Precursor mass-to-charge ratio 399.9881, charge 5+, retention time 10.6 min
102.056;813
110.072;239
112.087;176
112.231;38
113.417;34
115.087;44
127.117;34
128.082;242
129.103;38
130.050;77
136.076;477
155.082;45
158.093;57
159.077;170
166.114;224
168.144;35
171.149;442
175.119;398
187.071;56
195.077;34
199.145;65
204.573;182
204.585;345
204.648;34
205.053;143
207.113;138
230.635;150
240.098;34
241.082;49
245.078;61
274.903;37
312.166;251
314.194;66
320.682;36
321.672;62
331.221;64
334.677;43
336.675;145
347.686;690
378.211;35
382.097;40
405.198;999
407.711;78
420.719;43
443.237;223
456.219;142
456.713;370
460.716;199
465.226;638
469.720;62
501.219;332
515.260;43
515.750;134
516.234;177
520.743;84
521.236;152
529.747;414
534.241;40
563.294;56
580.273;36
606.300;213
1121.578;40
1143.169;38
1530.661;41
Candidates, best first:
1. KRDREEDEEDAYERR (almost certain, 99%)
PTMs: none
Formula: C79H126N28O33
Calculated monoisotopic mass: 1994.9042 Da
Error: -0.0 ppm
Explained intensity: 67%
Source protein: RNA-binding protein 25 (RBM25, P49756)
Residues: 430-444
Observed mass: 1994.904 Da
Order taken from the database: K1-E6
Peak labels: y(1) at 175.12, y(2) at 331.22, y(2)(2+) at 166.11, y(3)(2+) at 230.64, y(4)(2+) at 312.17, y(5)(2+) at 347.69, y(6)(2+) at 405.20, y(7)(2+) at 469.72, y(8)(2+) at 534.24, b(6)(2+) at 407.71, b(7)(2+) at 465.23, b(8)(2+) at 529.75, y(1)-NH3 at 158.09, y(2)-NH3 at 314.19, y(3)-NH3 at 443.24, y(4)-NH3 at 606.30, y(7)-H2O(2+) at 460.72, b(5)-NH3(2+) at 334.68, b(7)-H2O(2+) at 456.22, b(7)-NH3(2+) at 456.71, b(8)-H2O(2+) at 520.74, b(8)-NH3(2+) at 521.24, internal DA-CO at 159.08, internal DA at 187.07, internal ED at 245.08, immonium E at 102.06, immonium R-NH3 at 112.09, immonium Y at 136.08

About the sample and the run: Taxon: Homo sapiens. Sample conditions: strain: U2OS; material: cells; method: Q Exactive HF. Peptides were generated by digestion with trypsin. For these spectra the fragmentation method was HCD.